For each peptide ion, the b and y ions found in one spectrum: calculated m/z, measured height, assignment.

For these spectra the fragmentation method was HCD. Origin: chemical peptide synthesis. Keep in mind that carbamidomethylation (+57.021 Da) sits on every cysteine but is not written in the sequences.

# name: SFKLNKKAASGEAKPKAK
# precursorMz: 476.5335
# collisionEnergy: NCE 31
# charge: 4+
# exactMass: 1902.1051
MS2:
- 147.113 (20.7) (y1)
- 218.150 (14.8) (y2)
- 222.152 (11.4) (y4^2)
- 235.108 (13.7) (b2)
- 286.200 (3.4) (y5^2)
- 321.719 (27.1) (y6^2)
- 346.245 (5.7) (y3)
- 359.716 (1.0) (b6^2)
- 363.203 (4.7) (b3)
- 386.240 (1.7) (y7^2)
- 395.903 (8.8) (y12^3)
- 414.751 (8.1) (y8^2)
- 421.235 (1.2) (b12^3)
- 423.763 (21.0) (b7^2)
- 438.602 (3.5) (y13^3)
- 443.298 (100.0) (y4)
- 458.267 (22.9) (y9^2)
- 459.282 (11.4) (b8^2)
- 476.287 (32.8) (b4)
- 476.616 (26.9) (y14^3)
- 487.612 (1.8) (b14^3)
- 493.785 (17.5) (y10^2)
- 494.801 (8.3) (b9^2)
- 514.310 (34.5) (y15^3)
- 519.963 (1.3) (b15^3)
- 529.304 (46.1) (y11^2)
- 538.317 (3.7) (b10^2)
- 557.009 (87.2) (y16^3)
- 562.661 (6.3) (b16^3)
- 566.827 (4.3) (b11^2)
- 571.393 (6.5) (y5)
- 586.340 (10.4) (b17^3)
- 590.330 (5.6) (b5)
- 593.351 (21.2) (y12^2)
- 606.032 (7.3) (y17^3)
- 631.349 (27.7) (b12^2)
- 642.430 (8.9) (y6)
- 657.399 (3.1) (y13^2)
- 666.867 (21.3) (b13^2)
- 714.420 (5.0) (y14^2)
- 718.425 (5.1) (b6)
- 730.915 (2.8) (b14^2)
- 770.962 (8.1) (y15^2)
- 771.472 (9.1) (y7)
- 828.494 (3.9) (y8)
- 915.526 (2.7) (y9)
- 917.557 (1.4) (b8)
- 988.594 (1.2) (b9)
- 1057.600 (2.0) (y11)
$$$$

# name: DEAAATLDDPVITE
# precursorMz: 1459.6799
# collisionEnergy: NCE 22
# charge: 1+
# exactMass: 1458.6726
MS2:
- 316.114 (2.6) (b3)
- 362.192 (4.4) (y3)
- 387.151 (7.9) (b4)
- 458.188 (22.5) (b5)
- 461.261 (0.6) (y4)
- 558.313 (100.0) (y5)
- 559.236 (24.3) (b6)
- 672.320 (24.8) (b7)
- 673.340 (25.5) (y6)
- 787.347 (24.5) (b8)
- 788.367 (12.3) (y7)
- 901.451 (16.4) (y8)
- 902.374 (75.2) (b9)
- 999.427 (9.3) (b10)
- 1002.499 (21.0) (y9)
- 1073.536 (10.4) (y10)
- 1098.495 (74.5) (b11)
- 1144.573 (5.8) (y11)
- 1211.579 (85.2) (b12)
- 1215.610 (4.1) (y12)
- 1312.627 (30.2) (b13)
$$$$

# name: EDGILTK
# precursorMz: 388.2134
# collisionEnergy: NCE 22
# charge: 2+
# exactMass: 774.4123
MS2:
- 147.113 (17.3) (y1)
- 237.668 (0.8) (y4^2)
- 245.077 (2.7) (b2)
- 248.160 (44.1) (y2)
- 266.179 (2.0) (y5^2)
- 302.098 (1.0) (b3)
- 323.692 (1.9) (y6^2)
- 361.245 (100.0) (y3)
- 415.182 (0.3) (b4)
- 474.329 (3.6) (y4)
- 531.350 (28.0) (y5)
- 646.377 (7.4) (y6)
$$$$

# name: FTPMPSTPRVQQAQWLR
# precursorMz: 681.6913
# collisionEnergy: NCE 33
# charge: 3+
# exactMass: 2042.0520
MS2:
- 175.119 (4.5) (y1)
- 249.123 (5.0) (b2)
- 346.176 (0.5) (b3)
- 602.341 (0.5) (y4)
- 641.362 (5.5) (y10^2)
- 691.886 (3.0) (y11^2)
- 735.402 (10.1) (y12^2)
- 783.929 (100.0) (y13^2)
- 849.449 (12.2) (y14^2)
- 897.975 (35.3) (y15^2)
- 929.495 (0.9) (y7)
- 948.499 (1.7) (y16^2)
- 1028.564 (0.8) (y8)
$$$$

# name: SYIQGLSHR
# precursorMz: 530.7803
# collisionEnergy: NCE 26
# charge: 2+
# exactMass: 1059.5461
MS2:
- 175.119 (7.5) (y1)
- 251.103 (68.1) (b2)
- 285.161 (0.6) (y5^2)
- 312.178 (5.2) (y2)
- 349.191 (10.1) (y6^2)
- 364.187 (20.8) (b3)
- 399.210 (21.2) (y3)
- 405.733 (63.1) (y7^2)
- 487.264 (12.1) (y8^2)
- 492.245 (6.0) (b4)
- 512.294 (9.9) (y4)
- 549.267 (4.4) (b5)
- 569.315 (90.4) (y5)
- 662.351 (2.8) (b6)
- 697.374 (100.0) (y6)
- 749.383 (1.3) (b7)
- 810.458 (51.8) (y7)
- 886.442 (1.7) (b8)
- 973.521 (0.7) (y8)
$$$$

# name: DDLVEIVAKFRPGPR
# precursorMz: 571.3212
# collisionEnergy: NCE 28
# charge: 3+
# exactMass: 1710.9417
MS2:
- 175.119 (0.5) (y1)
- 231.061 (9.2) (b2)
- 291.677 (0.2) (y5^2)
- 344.145 (28.7) (b3)
- 365.211 (1.4) (y6^2)
- 426.246 (1.5) (y4)
- 429.259 (1.6) (y7^2)
- 443.214 (6.3) (b4)
- 464.777 (5.0) (y8^2)
- 514.312 (14.0) (y9^2)
- 570.854 (27.5) (y10^2)
- 572.256 (3.1) (b5)
- 635.375 (100.0) (y11^2)
- 643.859 (1.0) (b11^2)
- 684.909 (56.7) (y12^2)
- 741.451 (11.3) (y13^2)
- 784.409 (0.3) (b7)
- 798.965 (0.7) (y14^2)
$$$$

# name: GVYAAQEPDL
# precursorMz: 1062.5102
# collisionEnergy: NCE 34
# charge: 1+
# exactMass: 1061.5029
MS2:
- 132.102 (2.7) (y1)
- 157.097 (5.6) (b2)
- 247.129 (24.4) (y2)
- 320.160 (81.6) (b3)
- 344.182 (100.0) (y3)
- 391.198 (46.5) (b4)
- 462.235 (26.8) (b5)
- 473.224 (5.9) (y4)
- 590.293 (5.6) (b6)
- 719.336 (6.5) (b7)
$$$$

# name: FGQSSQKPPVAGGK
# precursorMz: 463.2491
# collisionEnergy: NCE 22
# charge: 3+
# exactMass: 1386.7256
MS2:
- 131.081 (2.3) (y3^2)
- 147.113 (3.7) (y1)
- 205.097 (17.3) (b2)
- 313.187 (26.8) (y7^2)
- 332.193 (4.0) (y4)
- 333.156 (14.0) (b3)
- 377.235 (3.7) (y8^2)
- 382.190 (5.7) (b7^2)
- 430.717 (5.1) (b8^2)
- 484.780 (14.9) (y10^2)
- 528.296 (59.8) (y11^2)
- 564.296 (6.2) (b11^2)
- 592.325 (40.3) (y12^2)
- 620.836 (100.0) (y13^2)
- 625.367 (22.5) (y7)
- 635.278 (3.4) (b6)
- 763.373 (6.0) (b7)
$$$$

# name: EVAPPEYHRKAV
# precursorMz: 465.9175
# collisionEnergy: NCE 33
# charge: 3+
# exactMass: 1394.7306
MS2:
- 118.086 (6.5) (y1)
- 229.118 (13.1) (b2)
- 387.224 (12.0) (y6^2)
- 500.272 (100.0) (y8^2)
- 548.799 (75.6) (y9^2)
- 584.317 (7.3) (y10^2)
- 610.378 (11.1) (y5)
- 773.442 (21.0) (y6)
- 902.484 (15.4) (y7)
- 999.537 (58.6) (y8)
$$$$

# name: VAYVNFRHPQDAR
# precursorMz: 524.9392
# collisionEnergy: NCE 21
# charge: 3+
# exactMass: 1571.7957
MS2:
- 171.113 (25.7) (b2)
- 246.156 (57.8) (y2)
- 293.651 (22.1) (y5^2)
- 334.176 (13.6) (b3)
- 494.262 (5.0) (b8^2)
- 570.786 (19.5) (y9^2)
- 586.294 (13.2) (y5)
- 620.321 (30.9) (y10^2)
- 664.331 (89.5) (b11^2)
- 701.852 (100.0) (y11^2)
- 737.371 (50.1) (y12^2)
- 987.516 (7.5) (b8)
$$$$

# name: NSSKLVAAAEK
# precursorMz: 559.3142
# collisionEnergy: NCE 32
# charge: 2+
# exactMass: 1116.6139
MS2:
- 147.113 (58.7) (y1)
- 202.082 (38.7) (b2)
- 276.155 (25.7) (y2)
- 289.114 (7.2) (b3)
- 347.193 (18.6) (y3)
- 386.222 (3.6) (b8^2)
- 415.261 (10.6) (y8^2)
- 417.209 (6.6) (b4)
- 418.230 (21.2) (y4)
- 458.777 (31.0) (y9^2)
- 489.267 (54.9) (y5)
- 502.293 (51.4) (y10^2)
- 530.293 (19.8) (b5)
- 588.335 (64.4) (y6)
- 629.362 (15.4) (b6)
- 700.399 (10.4) (b7)
- 701.419 (100.0) (y7)
- 771.436 (17.1) (b8)
- 829.514 (32.4) (y8)
- 842.473 (13.1) (b9)
- 916.546 (41.9) (y9)
- 971.516 (12.2) (b10)
- 1003.578 (7.1) (y10)
$$$$